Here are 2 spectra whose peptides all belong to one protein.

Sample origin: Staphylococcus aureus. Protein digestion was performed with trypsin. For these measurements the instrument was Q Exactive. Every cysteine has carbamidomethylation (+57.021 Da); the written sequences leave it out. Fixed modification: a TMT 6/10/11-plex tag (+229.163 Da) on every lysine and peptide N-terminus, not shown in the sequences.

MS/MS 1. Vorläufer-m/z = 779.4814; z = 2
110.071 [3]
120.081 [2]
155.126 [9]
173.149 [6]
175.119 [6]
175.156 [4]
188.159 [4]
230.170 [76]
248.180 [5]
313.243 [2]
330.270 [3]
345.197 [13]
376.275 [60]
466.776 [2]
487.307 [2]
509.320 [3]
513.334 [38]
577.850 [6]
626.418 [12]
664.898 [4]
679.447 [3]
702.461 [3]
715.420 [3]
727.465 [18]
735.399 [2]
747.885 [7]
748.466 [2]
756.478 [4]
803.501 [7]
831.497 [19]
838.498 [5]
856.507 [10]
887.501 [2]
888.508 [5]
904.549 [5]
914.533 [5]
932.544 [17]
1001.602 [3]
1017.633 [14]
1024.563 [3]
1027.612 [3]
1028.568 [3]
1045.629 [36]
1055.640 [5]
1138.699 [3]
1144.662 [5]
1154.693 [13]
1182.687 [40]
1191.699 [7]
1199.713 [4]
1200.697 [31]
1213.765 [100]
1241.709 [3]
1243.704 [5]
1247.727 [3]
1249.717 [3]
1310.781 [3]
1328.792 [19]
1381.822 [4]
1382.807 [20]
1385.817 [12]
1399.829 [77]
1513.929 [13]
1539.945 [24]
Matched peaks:
* 376.275 = y_1 +K
* 513.334 = y_2 +H
* 626.418 = y_3 +L
* 727.465 = y_4 +T
* 856.507 = y_5 +E
* 1213.765 = y_6 +K
* 345.197 = b_1 +D
* 831.497 = b_3 +KE
* 932.544 = b_4 +T
* 466.776 = b_4²⁺
* 1045.629 = b_5 +L
* 1182.687 = b_6 +H
* 838.498 = y_5-H2O
* 914.533 = b_4-H2O
* 1027.612 = b_5-H2O
* 803.501 = a_3
* 904.549 = a_4
* 1017.633 = a_5
* 1154.693 = a_6
* 487.307 = int(KE)
* 110.071 = imm H
* 230.170 = whole tag
Interpretation: DKETLHK
How sure: 99%

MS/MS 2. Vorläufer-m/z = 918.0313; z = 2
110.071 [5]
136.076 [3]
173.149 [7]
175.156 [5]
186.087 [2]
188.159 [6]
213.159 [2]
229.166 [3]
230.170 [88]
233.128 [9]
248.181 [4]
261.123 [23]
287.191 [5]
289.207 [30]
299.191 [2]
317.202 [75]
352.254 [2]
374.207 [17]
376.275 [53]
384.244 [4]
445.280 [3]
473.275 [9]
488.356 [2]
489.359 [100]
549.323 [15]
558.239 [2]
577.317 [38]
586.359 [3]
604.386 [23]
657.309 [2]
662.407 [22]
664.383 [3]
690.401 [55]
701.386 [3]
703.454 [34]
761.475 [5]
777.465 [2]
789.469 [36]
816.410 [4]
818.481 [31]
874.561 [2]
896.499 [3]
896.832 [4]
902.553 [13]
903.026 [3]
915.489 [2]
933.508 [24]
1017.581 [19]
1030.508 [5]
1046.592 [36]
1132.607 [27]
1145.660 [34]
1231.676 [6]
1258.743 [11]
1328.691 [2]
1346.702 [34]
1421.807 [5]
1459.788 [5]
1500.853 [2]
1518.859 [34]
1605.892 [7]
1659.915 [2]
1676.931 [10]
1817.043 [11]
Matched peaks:
* 376.275 = y_1 +K
* 489.359 = y_2 +I
* 604.386 = y_3 +D
* 703.454 = y_4 +V
* 818.481 = y_5 +D
* 933.508 = y_6 +D
* 1046.592 = y_7 +L
* 1145.660 = y_8 +V
* 1258.743 = y_9 +I
* 1421.807 = y_10 +Y
* 1518.859 = y_11 +P
* 317.202 = b_1 +S
* 577.317 = b_3 +PY
* 690.401 = b_4 +I
* 789.469 = b_5 +V
* 902.553 = b_6 +L
* 1017.581 = b_7 +D
* 1132.607 = b_8 +D
* 1231.676 = b_9 +V
* 1346.702 = b_10 +D
* 1459.788 = b_11 +I
* 915.489 = y_6-H2O
* 1500.853 = y_11-H2O
* 1328.691 = b_10-H2O
* 289.207 = a_1
* 549.323 = a_3
* 662.407 = a_4
* 761.475 = a_5
* 874.561 = a_6
* 213.159 = int(IV)
* 233.128 = int(PY-CO)
* 261.123 = int(PY)
* 374.207 = int(PYI)
* 473.275 = int(PYIV)
* 586.359 = int(PYIVL)
* 701.386 = int(PYIVLD)
* 136.076 = imm Y
* 230.170 = whole tag
Interpretation: SPYIVLDDVDIK
How sure: 99%

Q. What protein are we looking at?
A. Putative aldehyde dehydrogenase (SAV2122, Q99SD6).

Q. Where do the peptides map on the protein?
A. SPYIVLDDVDIK (250-261), DKETLHK (415-421).

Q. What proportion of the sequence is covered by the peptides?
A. The covered part amounts to 19 of 475 residues (4%).